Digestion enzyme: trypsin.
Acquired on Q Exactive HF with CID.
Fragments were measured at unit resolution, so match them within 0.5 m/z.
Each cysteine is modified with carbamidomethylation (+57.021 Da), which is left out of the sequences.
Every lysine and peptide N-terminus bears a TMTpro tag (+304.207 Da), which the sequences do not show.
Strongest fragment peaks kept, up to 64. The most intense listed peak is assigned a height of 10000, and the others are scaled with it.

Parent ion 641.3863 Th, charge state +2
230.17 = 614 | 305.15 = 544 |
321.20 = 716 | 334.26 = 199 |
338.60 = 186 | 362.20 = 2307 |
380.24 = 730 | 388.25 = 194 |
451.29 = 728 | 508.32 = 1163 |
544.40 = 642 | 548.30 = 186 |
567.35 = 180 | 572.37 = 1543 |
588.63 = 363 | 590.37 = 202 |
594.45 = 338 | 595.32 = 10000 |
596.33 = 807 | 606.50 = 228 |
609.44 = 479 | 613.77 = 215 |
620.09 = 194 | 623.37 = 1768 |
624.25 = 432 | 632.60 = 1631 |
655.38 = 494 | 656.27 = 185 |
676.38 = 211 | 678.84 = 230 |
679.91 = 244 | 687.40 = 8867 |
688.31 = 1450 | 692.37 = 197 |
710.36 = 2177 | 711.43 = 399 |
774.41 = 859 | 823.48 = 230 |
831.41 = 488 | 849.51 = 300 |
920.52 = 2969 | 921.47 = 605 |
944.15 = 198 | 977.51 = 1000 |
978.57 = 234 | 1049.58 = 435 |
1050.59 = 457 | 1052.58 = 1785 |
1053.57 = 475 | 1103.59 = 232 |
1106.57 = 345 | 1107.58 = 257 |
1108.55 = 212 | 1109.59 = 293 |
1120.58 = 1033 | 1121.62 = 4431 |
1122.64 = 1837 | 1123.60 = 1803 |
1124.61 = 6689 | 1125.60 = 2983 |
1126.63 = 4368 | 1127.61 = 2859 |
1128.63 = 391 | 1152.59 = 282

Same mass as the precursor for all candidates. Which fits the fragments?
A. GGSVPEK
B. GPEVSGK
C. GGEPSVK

B, namely GPEVSGK.

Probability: 0.95
Ions assigned:
a1 334.26
b1 362.20
y1 451.29
y2 508.32
y3 595.32
y3 13C 596.33
precursor-18(2+) 632.60
y4-18 676.38
b4 687.40
b4 13C 688.31
b5 774.41
y5 823.48
b6 831.41
y6 920.52
y6 13C 921.47